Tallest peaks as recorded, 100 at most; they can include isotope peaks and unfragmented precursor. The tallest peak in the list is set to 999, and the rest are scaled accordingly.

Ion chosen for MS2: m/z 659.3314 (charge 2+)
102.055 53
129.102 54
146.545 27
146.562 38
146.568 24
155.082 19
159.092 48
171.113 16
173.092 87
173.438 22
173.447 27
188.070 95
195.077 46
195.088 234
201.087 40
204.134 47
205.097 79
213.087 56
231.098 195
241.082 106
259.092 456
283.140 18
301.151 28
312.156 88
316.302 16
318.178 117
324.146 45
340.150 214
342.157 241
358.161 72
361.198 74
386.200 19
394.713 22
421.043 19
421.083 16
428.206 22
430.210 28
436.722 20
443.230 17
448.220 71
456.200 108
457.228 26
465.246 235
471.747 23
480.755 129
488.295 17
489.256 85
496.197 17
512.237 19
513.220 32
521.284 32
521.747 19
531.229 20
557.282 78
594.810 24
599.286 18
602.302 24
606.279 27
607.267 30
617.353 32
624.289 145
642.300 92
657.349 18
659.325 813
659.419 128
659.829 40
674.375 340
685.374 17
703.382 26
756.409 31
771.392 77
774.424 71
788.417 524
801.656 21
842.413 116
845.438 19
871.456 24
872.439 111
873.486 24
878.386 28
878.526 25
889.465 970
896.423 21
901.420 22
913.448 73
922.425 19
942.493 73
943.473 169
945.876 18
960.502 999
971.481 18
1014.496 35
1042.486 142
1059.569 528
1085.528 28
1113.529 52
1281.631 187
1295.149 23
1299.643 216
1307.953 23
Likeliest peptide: EEVATNGKQRW 99%
Monoisotopic mass: 1316.6473 Da
Source protein: Protein-arginine deiminase type-2 (PADI2, Q9Y2J8)
Residues: 59-69
Stretches of unproven order: none
Annotated peaks: y8 = 960.50; y7 = 889.47; y9 = 1059.57; y6 = 788.42; b2 = 259.09; y5 = 674.38; b3-H2O = 340.15; a2 = 231.10; y8-NH3 = 943.47; y8++ = 480.76; y7-NH3 = 872.44; b2-H2O = 241.08; int. AT = 173.09; y3 = 489.26; y1 = 205.10; b10++ = 557.28; y6-NH3 = 771.39; y2 = 361.20; y8-H2O = 942.49; b3 = 358.16; a1 = 102.06; imm. W = 159.09; y4 = 617.35; y9-H2O++ = 521.28; y10++ = 594.81; y7-H2O = 871.46; y8-H2O++ = 471.75; y6++ = 394.71; y7-NH3++ = 436.72; y6-NH3++ = 386.20; b5-H2O = 512.24; int. AT-H2O = 155.08; y5-NH3 = 657.35; int. VA = 171.11
Further peaks fit a co-eluting peptide: AEQNRKDAEAW [z=2] - b2 = 201.09; b5 = 599.29; b7 = 842.41; b8 = 913.45; b9 = 1042.49; b10 = 1113.53

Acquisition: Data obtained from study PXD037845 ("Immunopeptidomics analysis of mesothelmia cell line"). The specimen is from Homo sapiens. The peptides under study were measured in the absence of a protease digestion step. Spectra were acquired on Orbitrap Fusion.